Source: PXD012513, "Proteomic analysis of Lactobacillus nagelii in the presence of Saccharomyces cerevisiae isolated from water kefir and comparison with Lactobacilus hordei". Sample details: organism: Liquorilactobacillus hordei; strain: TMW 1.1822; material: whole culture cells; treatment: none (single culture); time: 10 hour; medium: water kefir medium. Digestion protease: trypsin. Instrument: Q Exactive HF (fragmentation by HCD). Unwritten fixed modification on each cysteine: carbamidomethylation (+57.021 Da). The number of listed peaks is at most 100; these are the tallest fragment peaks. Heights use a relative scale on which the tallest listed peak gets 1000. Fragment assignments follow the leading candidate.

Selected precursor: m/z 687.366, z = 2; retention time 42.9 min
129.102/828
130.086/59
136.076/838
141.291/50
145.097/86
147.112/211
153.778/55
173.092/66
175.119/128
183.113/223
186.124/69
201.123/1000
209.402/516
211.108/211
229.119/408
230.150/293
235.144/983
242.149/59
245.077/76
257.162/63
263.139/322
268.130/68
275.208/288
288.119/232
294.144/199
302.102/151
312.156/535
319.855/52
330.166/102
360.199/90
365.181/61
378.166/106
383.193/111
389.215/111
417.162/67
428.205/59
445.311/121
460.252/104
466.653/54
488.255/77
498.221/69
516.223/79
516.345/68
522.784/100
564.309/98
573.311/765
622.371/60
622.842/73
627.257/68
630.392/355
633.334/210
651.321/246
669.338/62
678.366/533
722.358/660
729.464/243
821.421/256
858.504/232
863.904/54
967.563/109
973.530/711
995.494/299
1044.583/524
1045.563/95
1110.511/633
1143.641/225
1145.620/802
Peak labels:
y1+	147.112
y2+	275.208
y4+	445.311
y5+	516.345
y6+	630.392
y7+	729.464
y8+	858.504
y9+	973.530
y10+	1044.583
y10++	522.784
y11+	1145.620
y11++	573.311
y12++	622.842
b2+	229.119
b3+	330.166
b5+	516.223
y1-H2O+	129.102
y1-NH3+	130.086
y11-H2O++	564.309
b2-H2O+	211.108
b3-H2O+	312.156
b4-H2O+	383.193
b5-H2O+	498.221
b6-H2O+	627.257
a2+	201.123
p-H2O++	678.366
internal TA-CO	145.097
internal TA	173.092
internal AAV	242.149
internal DE	245.077
internal TAD	288.119
internal TADE	417.162
Proposed peptides:
1. EVTADEVNAAVKK - 99%
Modified residues: none
Matched intensity: 55%
Cleavages seen: 11 of 12
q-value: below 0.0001
Species: Liquorilactobacillus hordei
Likely also present: YVDSSVAYQGAGR, 2+, precursor 686.83. Ions: y1+ 175.119, b2+ 263.139, y4+ 360.199, b3+ 378.166, y5+ 488.255, y6+ 651.321, y7+ 722.358, y8+ 821.421, y10+ 995.494, y11+ 1110.511